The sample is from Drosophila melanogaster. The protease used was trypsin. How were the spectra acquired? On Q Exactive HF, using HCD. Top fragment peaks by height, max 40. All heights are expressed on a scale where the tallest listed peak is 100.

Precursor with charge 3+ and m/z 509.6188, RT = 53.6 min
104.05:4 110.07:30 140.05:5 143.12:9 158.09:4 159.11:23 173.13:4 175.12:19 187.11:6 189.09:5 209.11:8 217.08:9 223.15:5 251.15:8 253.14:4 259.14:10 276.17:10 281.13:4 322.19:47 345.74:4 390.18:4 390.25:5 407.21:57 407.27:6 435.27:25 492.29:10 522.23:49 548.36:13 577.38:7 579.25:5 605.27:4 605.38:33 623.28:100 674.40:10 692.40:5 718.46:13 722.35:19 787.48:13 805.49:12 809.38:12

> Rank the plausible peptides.
IAHLLGLSVTDMTR, 99%

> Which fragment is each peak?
[(104.05, "imm. M"), (110.07, "imm. H"), (158.09, "y1-NH3+"), (159.11, "internal SV-CO"), (175.12, "y1+"), (187.11, "internal SV"), (189.09, "internal TD-CO"), (209.11, "internal AH"), (217.08, "internal TD"), (223.15, "internal HL-CO"), (251.15, "internal HL"), (259.14, "y2-NH3+"), (276.17, "y2+"), (322.19, "b3+"), (390.18, "y3-NH3+"), (407.21, "y3+"), (407.27, "a4+"), (435.27, "b4+"), (522.23, "y4+"), (548.36, "b5+"), (577.38, "a6+"), (605.27, "y5-H2O+"), (605.38, "b6+"), (623.28, "y5+"), (718.46, "b7+"), (722.35, "y6+"), (787.48, "b8-H2O+"), (805.49, "b8+"), (809.38, "y7+")]

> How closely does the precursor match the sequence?
Referenced to the computed m/z of 509.6168, the error is +3.9 ppm.

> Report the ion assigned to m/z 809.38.
Ion: y7+. m/z: 809.38. Corresponds to the last 7 residues (SVTDMTR), charge 1+.